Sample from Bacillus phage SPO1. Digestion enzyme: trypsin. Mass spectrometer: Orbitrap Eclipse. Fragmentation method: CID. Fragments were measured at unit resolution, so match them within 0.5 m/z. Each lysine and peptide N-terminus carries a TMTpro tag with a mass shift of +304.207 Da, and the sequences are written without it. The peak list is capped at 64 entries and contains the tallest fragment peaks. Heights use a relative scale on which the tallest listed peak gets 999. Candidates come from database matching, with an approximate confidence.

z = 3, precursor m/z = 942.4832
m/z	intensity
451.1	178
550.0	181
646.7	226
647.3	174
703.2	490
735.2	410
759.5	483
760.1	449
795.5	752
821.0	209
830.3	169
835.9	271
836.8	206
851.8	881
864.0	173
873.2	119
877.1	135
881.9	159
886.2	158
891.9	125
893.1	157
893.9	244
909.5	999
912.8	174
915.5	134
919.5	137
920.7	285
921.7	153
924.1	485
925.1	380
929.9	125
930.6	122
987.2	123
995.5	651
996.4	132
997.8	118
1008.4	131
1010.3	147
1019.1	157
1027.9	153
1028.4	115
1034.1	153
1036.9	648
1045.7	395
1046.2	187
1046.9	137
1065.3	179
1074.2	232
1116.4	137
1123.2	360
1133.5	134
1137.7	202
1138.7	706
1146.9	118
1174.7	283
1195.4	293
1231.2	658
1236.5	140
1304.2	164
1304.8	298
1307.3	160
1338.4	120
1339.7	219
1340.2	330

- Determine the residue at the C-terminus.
  Glutamine (Q).

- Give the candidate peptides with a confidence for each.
  EVPEAPHEVLLALDATTGQNAM(ox)AQ
Reliability: 0.99

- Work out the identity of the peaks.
  y5 550.0
b9(2+) 646.7
b10(2+) 703.2
y7 735.2
b11(2+) 760.1
b12(2+) 795.5
b5 830.3
b13(2+) 851.8
b14(2+) 909.5
b16(2+) 995.5
y10 1008.4
y20(2+) 1034.1
b17-H2O(2+) 1036.9
b17(2+) 1045.7
y11 1123.2
b19(2+) 1138.7
y22(2+) 1146.9
b20(2+) 1195.4
b21(2+) 1231.2
y12 1236.5
b22(2+) 1304.8
y13 1307.3
b23(2+) 1340.2

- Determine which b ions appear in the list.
  b5, b9, b10, b11, b12, b13, b14, b16, b17, b19, b20, b21, b22 and b23.